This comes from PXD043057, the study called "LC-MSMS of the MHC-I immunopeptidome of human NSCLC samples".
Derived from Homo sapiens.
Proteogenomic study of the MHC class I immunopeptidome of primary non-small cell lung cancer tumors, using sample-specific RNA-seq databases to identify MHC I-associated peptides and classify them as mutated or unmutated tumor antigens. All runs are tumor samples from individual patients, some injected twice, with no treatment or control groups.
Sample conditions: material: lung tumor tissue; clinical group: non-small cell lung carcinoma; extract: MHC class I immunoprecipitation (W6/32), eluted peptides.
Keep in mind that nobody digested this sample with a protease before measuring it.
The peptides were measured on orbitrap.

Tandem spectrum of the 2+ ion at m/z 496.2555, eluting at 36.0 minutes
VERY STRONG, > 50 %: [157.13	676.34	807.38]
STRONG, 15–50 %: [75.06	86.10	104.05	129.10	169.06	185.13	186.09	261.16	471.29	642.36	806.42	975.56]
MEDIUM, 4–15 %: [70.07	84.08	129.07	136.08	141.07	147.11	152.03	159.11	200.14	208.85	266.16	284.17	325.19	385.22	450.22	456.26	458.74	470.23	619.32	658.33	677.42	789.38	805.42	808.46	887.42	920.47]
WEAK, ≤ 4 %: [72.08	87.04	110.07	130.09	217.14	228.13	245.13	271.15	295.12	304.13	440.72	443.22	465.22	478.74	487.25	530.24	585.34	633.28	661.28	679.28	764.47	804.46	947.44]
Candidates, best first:
#1 ALMGYATHK - 0.99
Formula: C44H70N12O12S
Monoisotopic mass: 990.4957 Da
Backbone bonds with an ion: 8 of 8
Protein's organism: Homo sapiens
Interpreted peaks:
ion	m/z
y1	147.11
y2	284.17
y3	385.22
y4	456.26
y5	619.32
y6	676.34
y7	807.38
y8	920.47
b2	185.13
y1-H2O	129.10
y1-NH3	130.09
y2-H2O	266.16
y6-H2O	658.33
y7-H2O	789.38
a2	157.13
precursor-H2O++	487.25
LM-CO internal	217.14
LM internal	245.13
LMGY internal	465.22
K-NH3 immonium	84.08
L/I immonium	86.10
M immonium	104.05
H immonium	110.07
Y immonium	136.08